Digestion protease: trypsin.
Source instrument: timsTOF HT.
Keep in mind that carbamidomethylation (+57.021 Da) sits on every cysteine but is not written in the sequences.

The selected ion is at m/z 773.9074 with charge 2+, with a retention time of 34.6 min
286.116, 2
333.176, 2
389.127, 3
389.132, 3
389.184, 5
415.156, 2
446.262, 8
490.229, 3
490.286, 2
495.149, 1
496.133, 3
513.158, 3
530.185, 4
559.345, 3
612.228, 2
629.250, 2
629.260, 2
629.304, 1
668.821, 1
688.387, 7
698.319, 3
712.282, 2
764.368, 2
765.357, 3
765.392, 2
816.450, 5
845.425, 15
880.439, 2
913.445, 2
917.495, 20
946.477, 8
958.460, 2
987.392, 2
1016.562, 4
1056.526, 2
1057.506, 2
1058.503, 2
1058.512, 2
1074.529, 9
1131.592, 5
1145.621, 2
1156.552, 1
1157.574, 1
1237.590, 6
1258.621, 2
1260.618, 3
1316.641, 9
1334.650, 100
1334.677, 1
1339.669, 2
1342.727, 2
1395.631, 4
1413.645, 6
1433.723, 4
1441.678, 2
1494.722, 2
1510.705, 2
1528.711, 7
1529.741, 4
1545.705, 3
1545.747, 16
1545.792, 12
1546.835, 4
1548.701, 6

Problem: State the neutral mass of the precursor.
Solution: A neutral mass of 1545.800 Da follows from (m/z − 1.00728) × 2.

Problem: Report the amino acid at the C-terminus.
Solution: K, lysine.

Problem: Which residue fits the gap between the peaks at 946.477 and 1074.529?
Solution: Subtraction gives 128.052, which matches the residue mass of glutamine (Q) (128.059).

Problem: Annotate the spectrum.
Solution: y4 (490.29); y7 (845.43); y8 (946.48); y9 (1074.53); y10 (1237.59); y11 (1334.65); y12 (1433.72); b9 (1057.51); y9-H2O (1056.53); y11-H2O (1316.64); prec-NH3^2 (765.39); int(PYQ) (389.18); int(PYQT) (490.23); b9+i (1058.50)

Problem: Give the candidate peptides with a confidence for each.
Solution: LVPYQTPEEITEK (99%)
Apparently also in the isolation window: NGNEDVTQEIIDAK (2+), giving b3 (286.12); y3 (333.18); b4 (415.16); y4 (446.26); b5 (530.19); y5 (559.35); b6 (629.25); y6 (688.39); y7 (816.45); y8 (917.50); y9 (1016.56); y10 (1131.59)